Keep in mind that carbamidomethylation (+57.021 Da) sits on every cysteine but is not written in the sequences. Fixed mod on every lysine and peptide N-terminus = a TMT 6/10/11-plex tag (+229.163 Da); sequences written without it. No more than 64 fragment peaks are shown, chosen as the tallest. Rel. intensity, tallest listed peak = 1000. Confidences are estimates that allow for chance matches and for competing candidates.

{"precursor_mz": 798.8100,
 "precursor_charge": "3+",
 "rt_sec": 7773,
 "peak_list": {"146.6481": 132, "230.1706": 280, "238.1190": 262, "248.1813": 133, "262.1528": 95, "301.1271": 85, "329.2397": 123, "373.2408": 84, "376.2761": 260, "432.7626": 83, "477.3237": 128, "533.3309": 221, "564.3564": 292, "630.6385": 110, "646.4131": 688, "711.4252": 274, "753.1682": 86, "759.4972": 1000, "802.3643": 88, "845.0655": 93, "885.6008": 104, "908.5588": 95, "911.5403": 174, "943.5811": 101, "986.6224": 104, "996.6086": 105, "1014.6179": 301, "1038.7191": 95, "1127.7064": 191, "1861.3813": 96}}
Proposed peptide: VGFLLPSAIINEISFSTK [firm, 99%]
Modifications: only the fixed ones
Monoisotopic mass: 2393.3976 Da
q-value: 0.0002
Protein's organism: Mus musculus
Labelled peaks: 230.1706 (intact tag) | 329.2397 (b1) | 376.2761 (y1) | 477.3237 (y2) | 533.3309 (b3) | 564.3564 (y3) | 646.4131 (b4) | 711.4252 (y4) | 759.4972 (b5) | 911.5403 (y6) | 943.5811 (b7) | 986.6224 (a8) | 996.6086 (b8-H2O) | 1014.6179 (b8) | 1127.7064 (b9)

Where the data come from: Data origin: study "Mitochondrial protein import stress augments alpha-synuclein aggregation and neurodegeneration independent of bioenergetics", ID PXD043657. Sample species: Mus musculus. The proteins underwent trypsin digestion. Instrument = Orbitrap Fusion Lumos.